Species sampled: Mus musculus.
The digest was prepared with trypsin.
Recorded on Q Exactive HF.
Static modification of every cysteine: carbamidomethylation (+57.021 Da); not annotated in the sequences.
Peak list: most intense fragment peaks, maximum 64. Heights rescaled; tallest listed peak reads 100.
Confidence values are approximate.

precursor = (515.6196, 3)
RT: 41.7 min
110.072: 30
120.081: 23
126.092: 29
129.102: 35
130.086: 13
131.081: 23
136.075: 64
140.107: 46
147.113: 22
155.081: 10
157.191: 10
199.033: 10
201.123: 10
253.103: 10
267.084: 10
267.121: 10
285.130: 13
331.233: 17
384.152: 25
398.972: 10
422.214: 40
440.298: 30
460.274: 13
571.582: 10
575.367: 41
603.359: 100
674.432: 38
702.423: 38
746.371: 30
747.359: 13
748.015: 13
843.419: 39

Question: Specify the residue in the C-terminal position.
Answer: K (lysine).

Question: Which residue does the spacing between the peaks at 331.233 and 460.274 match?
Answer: gap=129.041; residue=glutamate (E); residue mass=129.043

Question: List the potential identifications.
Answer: RAVLYVPGNDEK[Propionyl]K
Conf.: probable

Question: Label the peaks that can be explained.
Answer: 129.102 [y1-H2O] | 130.086 [y1-NH3] | 136.075 [imm(Y)] | 147.113 [y1] | 155.081 [PG internal] | 331.233 [y2] | 384.152 [PGND internal] | 422.214 [y7(2+)] | 440.298 [b4] | 460.274 [y3] | 575.367 [a5] | 603.359 [b5] | 674.432 [a6] | 702.423 [b6] | 746.371 [y6] | 843.419 [y7]

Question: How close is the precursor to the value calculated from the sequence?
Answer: Calc. m/z 515.6192, error +0.7 ppm.